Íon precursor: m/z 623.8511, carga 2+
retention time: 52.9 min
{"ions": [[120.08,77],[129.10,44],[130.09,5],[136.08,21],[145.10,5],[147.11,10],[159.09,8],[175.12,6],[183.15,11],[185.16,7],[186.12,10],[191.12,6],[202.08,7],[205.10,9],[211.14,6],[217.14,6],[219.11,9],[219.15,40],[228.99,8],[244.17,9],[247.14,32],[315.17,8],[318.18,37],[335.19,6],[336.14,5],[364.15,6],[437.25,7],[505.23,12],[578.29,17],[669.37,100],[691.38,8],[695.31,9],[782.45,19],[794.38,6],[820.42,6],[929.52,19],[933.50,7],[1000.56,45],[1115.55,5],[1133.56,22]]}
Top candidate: FVAFIPTQAPR - secure
Chemical formula: C60H91N15O14
Intensity explained: 61%
Neutral mass: 1245.688 Da
Order not fixed by the main ion series: F1-V2, P6-P10
Fragment annotation:
  120.08 immonium F
  175.12 y1
  183.15 int. IP-28
  191.12 int. AF-28
  211.14 int. IP
  219.11 int. AF
  219.15 a2
  247.14 b2
  318.18 b3
  335.19 y6^2+
  669.37 y6
  782.45 y7
  929.52 y8
  1000.56 y9

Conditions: Digestion protease: trypsin. Peptides were fragmented with HCD and the spectra were recorded on Orbitrap Exploris 480.